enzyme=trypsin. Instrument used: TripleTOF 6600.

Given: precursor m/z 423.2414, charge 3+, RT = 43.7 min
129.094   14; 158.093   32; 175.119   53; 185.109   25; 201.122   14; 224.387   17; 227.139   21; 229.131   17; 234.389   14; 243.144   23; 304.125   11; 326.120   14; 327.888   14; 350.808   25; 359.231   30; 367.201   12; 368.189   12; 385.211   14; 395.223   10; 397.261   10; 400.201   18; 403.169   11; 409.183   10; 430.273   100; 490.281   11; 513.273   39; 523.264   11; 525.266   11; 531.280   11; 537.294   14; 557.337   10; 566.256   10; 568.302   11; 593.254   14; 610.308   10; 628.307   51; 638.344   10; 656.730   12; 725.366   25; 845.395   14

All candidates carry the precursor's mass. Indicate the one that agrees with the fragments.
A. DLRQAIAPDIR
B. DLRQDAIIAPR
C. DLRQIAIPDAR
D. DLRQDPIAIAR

Answer: D

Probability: 99%
Fragment ions: y1-NH3 at 158.093 | y1 at 175.119 | a2 at 201.122 | y2-NH3 at 229.131 | b3-NH3 at 368.189 | y4 at 430.273 | b4 at 513.273 | b5 at 628.307 | b6 at 725.366